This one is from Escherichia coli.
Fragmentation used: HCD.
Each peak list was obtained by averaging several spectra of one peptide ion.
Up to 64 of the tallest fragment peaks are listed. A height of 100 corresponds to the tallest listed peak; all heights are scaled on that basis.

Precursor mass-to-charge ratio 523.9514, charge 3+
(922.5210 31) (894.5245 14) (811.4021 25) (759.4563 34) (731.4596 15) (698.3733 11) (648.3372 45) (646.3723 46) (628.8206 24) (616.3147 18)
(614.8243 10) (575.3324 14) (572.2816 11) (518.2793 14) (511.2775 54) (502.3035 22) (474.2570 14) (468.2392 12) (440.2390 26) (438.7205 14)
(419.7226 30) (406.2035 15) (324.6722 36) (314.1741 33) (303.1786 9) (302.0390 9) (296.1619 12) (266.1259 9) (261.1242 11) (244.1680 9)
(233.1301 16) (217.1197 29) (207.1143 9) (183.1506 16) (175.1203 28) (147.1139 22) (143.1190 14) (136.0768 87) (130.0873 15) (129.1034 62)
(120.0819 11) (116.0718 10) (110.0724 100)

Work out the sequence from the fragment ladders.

Neutral mass 1568.832 Da (precursor m/z 523.9514, 3+).

y-ion ladder, read starting at the C-terminus, from H2O plus a proton (19.018):
y1 175.1203: +156.1025 = R
y2 303.1786: +128.0583 = Q
y3 440.2390: +137.0604 = H
y4 511.2775: +71.0385 = A
y5 648.3372: +137.0597 = H
y6 811.4021: +163.0649 = Y
Spacing between the final y ion and MH+: 758.44 = a gap, not read here

b series, read from the N-terminus, starting from a proton (1.007):
b(n) 575.3324: +574.3251 = a gap, not read here
b(n) 646.3723: +71.0399 = A
b(n) 759.4563: +113.0840 = L/I
b(n) 922.5210: +163.0647 = Y

Combined: [574.3251 Da]ALYHAHQR. These steps give only the mass of each gap. L = Leu or Ile.

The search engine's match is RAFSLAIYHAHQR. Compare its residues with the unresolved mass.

The gap of 574.3251 is RAFSL, calculated 574.323.
Its calculated mass is 1568.832 Da, and the precursor gives 1568.832.

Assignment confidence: 99%
Peak assignments: imm(H) (110.0724), imm(F) (120.0819), imm(Y) (136.0768), y1+ (175.1203), internal HQ (266.1259), y2+ (303.1786), y5++ (324.6722), y6++ (406.2035), y3+ (440.2390), y4+ (511.2775), prec-NH3+++ (518.2793), b5+ (575.3324), b6+ (646.3723), y5+ (648.3372), b12++ (698.3733), a7+ (731.4596), b7+ (759.4563), y6+ (811.4021), a8+ (894.5245), b8+ (922.5210)